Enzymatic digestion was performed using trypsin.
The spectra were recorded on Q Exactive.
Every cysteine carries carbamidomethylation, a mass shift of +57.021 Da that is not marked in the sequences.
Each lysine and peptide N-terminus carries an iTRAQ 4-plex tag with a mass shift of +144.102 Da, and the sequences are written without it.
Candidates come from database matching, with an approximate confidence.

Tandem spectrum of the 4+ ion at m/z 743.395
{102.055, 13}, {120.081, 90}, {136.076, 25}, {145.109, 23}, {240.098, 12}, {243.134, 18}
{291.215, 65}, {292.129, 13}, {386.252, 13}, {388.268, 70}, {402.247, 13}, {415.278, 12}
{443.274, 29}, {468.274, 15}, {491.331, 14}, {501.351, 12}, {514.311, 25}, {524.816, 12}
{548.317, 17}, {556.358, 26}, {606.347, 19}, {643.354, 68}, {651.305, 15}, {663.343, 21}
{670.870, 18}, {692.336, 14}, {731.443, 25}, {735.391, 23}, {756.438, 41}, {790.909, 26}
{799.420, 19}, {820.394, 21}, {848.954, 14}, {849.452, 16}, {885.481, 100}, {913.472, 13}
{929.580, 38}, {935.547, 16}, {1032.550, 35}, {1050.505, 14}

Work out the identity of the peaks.
291.22 y1 +K, 548.32 y3 +EQ, 663.34 y4 +D, 935.55 y5 +K, 468.27 y5^2, 524.82 y6^2 +I, 606.35 y7^2 +Y, 670.87 y8^2 +E, 735.39 y9^2 +E, 799.42 y10^2 +Q, 848.95 y11^2 +V, 913.47 y12^2 +E, 386.25 b2 +LQ, 514.31 b3 +Q, 643.35 b4 +E, 756.44 b5 +L, 885.48 b6 +E, 1032.55 b7 +F, 402.25 y2-17, 790.91 y10-17^2, 243.13 internal-EL, 102.06 imm. E, 120.08 imm. F, 136.08 imm. Y, 145.11 cleaved tag, 849.45 y11^2 13C

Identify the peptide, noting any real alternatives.
1) LQQELEFLEVQEEYIKDEQK: 99%

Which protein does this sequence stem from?
26S proteasome regulatory subunit 6B (Psmc4, P54775), residues 47 to 66.

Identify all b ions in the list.
b2, b3, b4, b5, b6 and b7.

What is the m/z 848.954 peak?
What appears at m/z 848.954 is y11^2, namely the last 11 residues (VQEEYIKDEQK), charge 2+.